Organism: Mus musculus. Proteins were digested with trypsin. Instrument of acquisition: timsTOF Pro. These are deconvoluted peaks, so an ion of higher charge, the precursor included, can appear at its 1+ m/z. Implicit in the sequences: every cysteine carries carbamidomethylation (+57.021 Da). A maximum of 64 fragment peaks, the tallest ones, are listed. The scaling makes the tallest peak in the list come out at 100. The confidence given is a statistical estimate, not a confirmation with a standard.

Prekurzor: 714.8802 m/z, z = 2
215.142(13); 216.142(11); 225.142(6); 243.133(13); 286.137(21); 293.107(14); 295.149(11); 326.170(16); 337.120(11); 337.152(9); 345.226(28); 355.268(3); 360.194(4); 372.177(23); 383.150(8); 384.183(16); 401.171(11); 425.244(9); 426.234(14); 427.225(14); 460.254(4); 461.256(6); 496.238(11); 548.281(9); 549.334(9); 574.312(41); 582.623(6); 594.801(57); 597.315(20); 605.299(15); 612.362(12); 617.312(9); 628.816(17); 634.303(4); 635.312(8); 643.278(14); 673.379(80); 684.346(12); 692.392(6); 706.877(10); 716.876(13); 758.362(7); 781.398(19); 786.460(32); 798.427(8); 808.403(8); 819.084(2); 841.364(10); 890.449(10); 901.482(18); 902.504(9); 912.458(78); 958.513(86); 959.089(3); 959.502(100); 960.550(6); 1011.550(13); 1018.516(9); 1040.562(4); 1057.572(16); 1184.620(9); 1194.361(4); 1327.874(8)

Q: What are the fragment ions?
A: 574.312 -> y_4+ | 673.379 -> y_5+ +V | 786.460 -> y_6+ +I | 901.482 -> y_7+ +D | 958.513 -> y_8+ +G | 1057.572 -> y_9+ +V | 243.133 -> b_2+ +EL | 372.177 -> b_3+ +E | 1018.516 -> b_9+ | 295.149 -> y_2-NH3+ | 1040.562 -> y_9-NH3+ | 215.142 -> a_2+

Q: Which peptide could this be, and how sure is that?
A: ELEVGDIVYVHR
Probability: 99%

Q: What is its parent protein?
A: Chondroitin sulfate proteoglycan 4 (Cspg4, Q8VHY0), residues 621 to 632.